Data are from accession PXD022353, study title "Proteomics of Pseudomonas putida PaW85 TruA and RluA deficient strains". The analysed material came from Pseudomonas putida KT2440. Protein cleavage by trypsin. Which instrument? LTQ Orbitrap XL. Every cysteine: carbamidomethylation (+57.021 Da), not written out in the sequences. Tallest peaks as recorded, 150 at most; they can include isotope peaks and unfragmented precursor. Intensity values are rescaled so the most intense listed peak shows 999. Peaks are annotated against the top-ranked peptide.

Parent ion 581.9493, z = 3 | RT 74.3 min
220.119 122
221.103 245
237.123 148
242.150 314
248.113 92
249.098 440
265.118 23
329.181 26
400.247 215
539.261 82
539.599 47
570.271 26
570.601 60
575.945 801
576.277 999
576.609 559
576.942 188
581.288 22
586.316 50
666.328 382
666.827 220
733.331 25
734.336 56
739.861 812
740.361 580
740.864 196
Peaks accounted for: 248.11 is b2-H2O, 249.10 is b2-NH3, 400.25 is y6^2+, 539.26 is y12^3+, 539.60 is y12^3+ isotope, 575.95 is parent-H2O^3+, 576.28 is parent-NH3^3+, 576.61 is parent-NH3^3+ isotope, 576.94 is parent-NH3^3+ 2nd isotope, 586.32 is y9^2+, 666.33 is y10^2+, 666.83 is y10^2+ isotope, 739.86 is y11^2+, 740.36 is y11^2+ isotope, 740.86 is y11^2+ 2nd isotope
Peptide: QHFCNEELRLNQR
P(correct): 90%
Formula: C72H114N26O23S | Calculated mass: 1742.8271 Da | Precursor error: -0.6 ppm | Explained intensity: 84% | Cleavages seen: 5 of 12 | Protein's organism: Pseudomonas putida